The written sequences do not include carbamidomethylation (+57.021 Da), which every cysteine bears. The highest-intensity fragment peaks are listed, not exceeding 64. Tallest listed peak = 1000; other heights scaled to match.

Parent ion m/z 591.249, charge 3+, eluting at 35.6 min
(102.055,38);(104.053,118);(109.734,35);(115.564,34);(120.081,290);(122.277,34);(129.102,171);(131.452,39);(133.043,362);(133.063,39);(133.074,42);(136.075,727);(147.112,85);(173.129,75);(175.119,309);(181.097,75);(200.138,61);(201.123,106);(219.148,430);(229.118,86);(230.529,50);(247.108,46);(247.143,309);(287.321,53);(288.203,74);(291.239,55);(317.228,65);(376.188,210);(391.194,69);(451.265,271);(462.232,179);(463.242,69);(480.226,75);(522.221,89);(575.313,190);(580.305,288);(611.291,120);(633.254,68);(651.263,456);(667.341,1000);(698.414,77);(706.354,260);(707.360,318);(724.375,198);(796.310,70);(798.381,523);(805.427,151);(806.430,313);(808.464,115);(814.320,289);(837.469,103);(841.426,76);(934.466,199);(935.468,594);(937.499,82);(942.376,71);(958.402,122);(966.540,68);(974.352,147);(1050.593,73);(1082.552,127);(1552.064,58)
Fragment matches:
y1 +R 175.119
y2 +L 288.203
y3 +Y 451.265
y4 +E 580.305
y5 +S 667.341
y6 +M 798.381
y7 +C 958.402
b4 522.221
b5 +E 651.263
b6 +Y 814.320
b7 +C 974.352
b5-18 633.254
b6-18 796.310
imm. E 102.055
imm. M 104.053
imm. C(cam) 133.043
imm. Y 136.075
Peptide candidates:
1) KDDYEYCMSEYLR, firm, 99%
Modifications: only the fixed ones | Molecular formula: C76H110N18O27S2 | Theoretical neutral mass: 1770.7229 Da | Share of listed intensity explained: 45% | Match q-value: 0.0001 | Species: Homo sapiens | Observed mass: 1770.725 Da

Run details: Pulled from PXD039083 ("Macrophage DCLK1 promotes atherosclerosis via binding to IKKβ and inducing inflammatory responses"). Origin (species): Homo sapiens. The enzyme used for digestion was trypsin. Fragment spectra were generated by HCD and measured on Q Exactive Plus.